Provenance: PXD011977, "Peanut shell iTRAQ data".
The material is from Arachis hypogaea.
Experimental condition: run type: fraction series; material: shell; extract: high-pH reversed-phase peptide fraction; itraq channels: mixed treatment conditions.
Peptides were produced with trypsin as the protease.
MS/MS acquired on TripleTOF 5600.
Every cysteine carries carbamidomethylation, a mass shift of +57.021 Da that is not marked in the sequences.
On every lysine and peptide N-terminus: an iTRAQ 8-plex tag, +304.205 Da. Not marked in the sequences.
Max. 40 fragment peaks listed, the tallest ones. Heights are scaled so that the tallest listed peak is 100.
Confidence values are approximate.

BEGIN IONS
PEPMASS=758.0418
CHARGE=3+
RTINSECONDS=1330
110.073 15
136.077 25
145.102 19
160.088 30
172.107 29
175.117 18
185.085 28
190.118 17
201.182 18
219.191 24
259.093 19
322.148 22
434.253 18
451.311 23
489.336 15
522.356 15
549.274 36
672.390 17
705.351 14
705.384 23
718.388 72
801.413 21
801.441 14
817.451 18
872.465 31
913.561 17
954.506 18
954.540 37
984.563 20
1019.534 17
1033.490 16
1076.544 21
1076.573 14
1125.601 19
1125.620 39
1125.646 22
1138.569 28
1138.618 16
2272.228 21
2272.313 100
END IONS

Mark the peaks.
175.12 is y1 +R, 672.39 is y5, 801.41 is y6 +E, 872.47 is y7 +A, 1019.53 is y8 +F, 1076.54 is y9 +G, 434.25 is b1 +E, 549.27 is b2 +N(deam), 705.38 is b4 +GV, 1033.49 is b7 +VDN, 136.08 is immonium Y

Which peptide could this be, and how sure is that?
EN(deam)GVVDNYGFAEQQIQR, confident

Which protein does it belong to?
G3BP-like protein (Ahy_B09g098279, A0A444XQV4), residues 182 to 198; it is shared, with other genes numbering 1.

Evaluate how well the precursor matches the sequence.
Calculated m/z: 758.0431; error: -1.7 ppm.

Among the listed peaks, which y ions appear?
y1, y5, y6, y7, y8 and y9.

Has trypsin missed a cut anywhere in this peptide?
Missed sites: 0.